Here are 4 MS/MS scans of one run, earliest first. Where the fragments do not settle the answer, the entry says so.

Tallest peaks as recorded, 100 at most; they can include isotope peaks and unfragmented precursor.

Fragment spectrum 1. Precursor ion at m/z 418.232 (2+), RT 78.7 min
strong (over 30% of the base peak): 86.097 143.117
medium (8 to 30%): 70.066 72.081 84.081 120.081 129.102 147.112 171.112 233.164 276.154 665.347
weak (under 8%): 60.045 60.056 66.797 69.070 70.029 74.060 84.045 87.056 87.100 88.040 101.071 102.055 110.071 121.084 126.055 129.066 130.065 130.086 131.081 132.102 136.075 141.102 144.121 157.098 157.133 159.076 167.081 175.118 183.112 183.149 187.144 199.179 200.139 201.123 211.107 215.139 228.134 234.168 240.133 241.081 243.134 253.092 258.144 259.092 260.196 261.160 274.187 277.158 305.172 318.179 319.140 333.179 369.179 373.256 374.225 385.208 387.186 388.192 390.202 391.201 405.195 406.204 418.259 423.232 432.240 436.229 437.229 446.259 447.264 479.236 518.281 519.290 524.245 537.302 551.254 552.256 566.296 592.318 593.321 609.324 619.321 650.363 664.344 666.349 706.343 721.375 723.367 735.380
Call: GLFIEEK (confidence 99%)
Chemical formula: C39H62N8O12
Interpreted peaks: 84.045 is imm E-H2O, 84.081 is imm K-NH3, 86.097 is imm L/I, 87.100 is imm L/I 13C, 102.055 is imm E, 120.081 is imm F, 121.084 is imm F 13C, 129.102 is y1-H2O, 130.086 is y1-NH3, 143.117 is a2, 144.121 is a2 13C, 147.112 is y1, 171.112 is b2, 215.139 is int. IE-CO, 233.164 is int. LF-CO, 234.168 is int. LF-CO 13C, 241.081 is int. EE-H2O, 243.134 is int. IE, 258.144 is y2-H2O, 259.092 is int. EE, 261.160 is int. LF, 276.154 is y2, 277.158 is y2 13C, 318.179 is b3, 333.179 is y5^2, 387.186 is y3-H2O, 388.192 is y3-H2O 13C, 390.202 is int. FIE, 405.195 is y3, 518.281 is y4, 665.347 is y5, 666.349 is y5 13C

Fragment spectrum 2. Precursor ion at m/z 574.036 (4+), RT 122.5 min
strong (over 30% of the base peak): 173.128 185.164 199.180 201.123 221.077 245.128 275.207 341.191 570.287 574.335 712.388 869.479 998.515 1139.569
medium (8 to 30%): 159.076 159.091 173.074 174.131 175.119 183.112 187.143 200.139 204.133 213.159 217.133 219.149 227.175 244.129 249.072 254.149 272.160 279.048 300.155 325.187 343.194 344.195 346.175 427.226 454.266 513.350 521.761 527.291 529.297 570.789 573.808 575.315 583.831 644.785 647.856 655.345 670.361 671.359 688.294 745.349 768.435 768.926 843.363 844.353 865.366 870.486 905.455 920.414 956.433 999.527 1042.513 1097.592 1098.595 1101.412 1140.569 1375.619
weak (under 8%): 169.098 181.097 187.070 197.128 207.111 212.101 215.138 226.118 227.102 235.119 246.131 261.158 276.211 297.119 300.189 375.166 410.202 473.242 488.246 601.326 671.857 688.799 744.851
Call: TVAAYSLVLSC(mmts)PHDSDVVDKK (confidence 99%)
Chemical formula: C99H161N25O33S2
Interpreted peaks: 173.128 is a2, 174.131 is a2 13C, 183.112 is b2-H2O, 201.123 is b2, 254.149 is b3-H2O, 272.160 is b3, 275.207 is y2, 276.211 is y2 13C, 300.189 is int. SLV, 325.187 is b4-H2O, 343.194 is b4, 488.246 is b5-H2O, 521.761 is y9^2, 570.287 is y10^2, 570.789 is y10^2 13C, 644.785 is y11^2, 905.455 is y8, 1042.513 is y9, 1139.569 is y10, 1140.569 is y10 13C

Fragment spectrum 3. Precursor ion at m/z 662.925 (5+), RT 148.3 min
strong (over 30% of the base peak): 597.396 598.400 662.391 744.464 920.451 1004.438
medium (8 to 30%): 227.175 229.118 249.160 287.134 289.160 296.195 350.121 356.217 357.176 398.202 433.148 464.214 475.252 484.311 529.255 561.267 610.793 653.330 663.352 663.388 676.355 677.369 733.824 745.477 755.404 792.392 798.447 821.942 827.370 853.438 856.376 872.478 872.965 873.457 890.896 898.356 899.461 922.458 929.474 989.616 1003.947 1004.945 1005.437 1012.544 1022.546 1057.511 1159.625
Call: KIELLFPDGKYPEGAWMDYHQDFNLQR (confidence 90%)
Chemical formula: C153H220N38O43S
Interpreted peaks: 227.175 is int. LL, 356.217 is int. IEL, 398.202 is int. PDGK, 464.214 is int. DGKY, 484.311 is b4, 529.255 is y8^2, 561.267 is int. PDGKY, 597.396 is b5, 598.400 is b5 13C, 610.793 is y9^2, 677.369 is y5, 733.824 is y11^2, 744.464 is b6, 792.392 is y6, 856.376 is y21^3, 890.896 is y14^2, 920.451 is y7, 1003.947 is y16^2, 1057.511 is y8

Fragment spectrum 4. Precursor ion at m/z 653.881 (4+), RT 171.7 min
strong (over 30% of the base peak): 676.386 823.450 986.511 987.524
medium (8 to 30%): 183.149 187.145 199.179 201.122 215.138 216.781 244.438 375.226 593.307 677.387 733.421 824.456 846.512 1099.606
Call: LKNIQAPPGAISPILLYFSTLLDK (confidence 60%)
Interpreted peaks: 187.145 is int. TL-CO, 201.122 is int. IS, 215.138 is int. TL, 375.226 is y3, 676.386 is y6, 677.387 is y6 13C, 823.450 is y7, 824.456 is y7 13C, 986.511 is y8, 1099.606 is y9

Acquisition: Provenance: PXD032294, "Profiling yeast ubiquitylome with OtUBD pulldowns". Sampled organism(s): Saccharomyces cerevisiae. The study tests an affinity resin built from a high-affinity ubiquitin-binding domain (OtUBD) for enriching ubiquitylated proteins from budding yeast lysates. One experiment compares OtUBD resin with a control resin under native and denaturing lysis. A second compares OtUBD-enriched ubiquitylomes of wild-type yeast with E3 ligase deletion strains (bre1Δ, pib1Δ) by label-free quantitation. Protease: trypsin. The instrument was Q Exactive.